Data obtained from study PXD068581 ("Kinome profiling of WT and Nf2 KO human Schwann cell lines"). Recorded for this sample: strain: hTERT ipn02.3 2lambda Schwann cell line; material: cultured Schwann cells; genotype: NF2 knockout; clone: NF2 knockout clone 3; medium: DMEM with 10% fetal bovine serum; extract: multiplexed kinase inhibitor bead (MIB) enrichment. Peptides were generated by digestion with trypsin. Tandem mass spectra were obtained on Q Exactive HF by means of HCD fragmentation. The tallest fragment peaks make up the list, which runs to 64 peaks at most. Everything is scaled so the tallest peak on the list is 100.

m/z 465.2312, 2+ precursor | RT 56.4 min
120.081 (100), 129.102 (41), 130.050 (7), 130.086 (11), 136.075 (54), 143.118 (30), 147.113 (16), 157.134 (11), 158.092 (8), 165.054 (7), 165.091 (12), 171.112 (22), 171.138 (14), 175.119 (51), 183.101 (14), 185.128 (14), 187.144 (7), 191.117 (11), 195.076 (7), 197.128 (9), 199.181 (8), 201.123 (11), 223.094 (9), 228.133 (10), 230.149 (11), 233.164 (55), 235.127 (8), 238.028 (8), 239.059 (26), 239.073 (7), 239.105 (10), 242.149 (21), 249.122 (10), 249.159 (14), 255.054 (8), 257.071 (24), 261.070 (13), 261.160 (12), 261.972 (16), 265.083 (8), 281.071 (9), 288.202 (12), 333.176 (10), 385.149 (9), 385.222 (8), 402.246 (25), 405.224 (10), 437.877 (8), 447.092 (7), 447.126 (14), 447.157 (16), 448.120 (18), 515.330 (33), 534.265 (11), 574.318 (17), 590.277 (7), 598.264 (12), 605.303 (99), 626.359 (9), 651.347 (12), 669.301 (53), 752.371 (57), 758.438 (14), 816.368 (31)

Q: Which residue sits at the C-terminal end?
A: Arginine, i.e. R.

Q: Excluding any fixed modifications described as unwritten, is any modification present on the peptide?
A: Yes, record oxidation on M5.

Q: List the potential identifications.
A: IFAEM[+15.9949]FR - 0.95

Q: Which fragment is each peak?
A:
175.12 → y1
598.26 → y4
669.30 → y5
816.37 → y6
261.16 → b2
158.09 → y1-NH3
405.22 → y3-CH4SO
534.27 → y4-CH4SO
605.30 → y5-CH4SO
752.37 → y6-CH4SO
233.16 → a2
120.08 → immonium F